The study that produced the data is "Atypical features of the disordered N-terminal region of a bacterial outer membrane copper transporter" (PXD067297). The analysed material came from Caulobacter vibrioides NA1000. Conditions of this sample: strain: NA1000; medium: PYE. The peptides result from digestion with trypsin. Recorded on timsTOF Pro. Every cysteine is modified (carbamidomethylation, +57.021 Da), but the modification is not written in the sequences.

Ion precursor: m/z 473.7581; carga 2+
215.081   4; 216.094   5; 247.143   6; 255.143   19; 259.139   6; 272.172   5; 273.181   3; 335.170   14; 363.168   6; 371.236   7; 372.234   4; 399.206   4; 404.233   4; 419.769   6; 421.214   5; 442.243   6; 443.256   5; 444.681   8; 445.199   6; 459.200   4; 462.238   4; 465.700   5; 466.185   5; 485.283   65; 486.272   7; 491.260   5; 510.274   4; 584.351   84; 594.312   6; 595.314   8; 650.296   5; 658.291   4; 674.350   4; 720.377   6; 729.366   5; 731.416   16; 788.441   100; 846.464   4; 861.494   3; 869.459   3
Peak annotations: 216.09 b3, 247.14 internal FV, 255.14 y2-NH3, 272.17 y2, 335.17 a4, 363.17 b4, 371.24 y3, 462.24 b5, 485.28 y4, 584.35 y5, 731.42 y6, 788.44 y7
Proposed peptide: SAGFVNVPR [99%]
Modified residues: none
Theoretical neutral mass: 945.5032 Da
Intensity explained: 70%
Protein's organism: Caulobacter vibrioides
Precursor neutral mass: 945.502 Da
Specificity: one end was not made by the enzyme
Residues the ladder does not order: S1-A2, P8-R9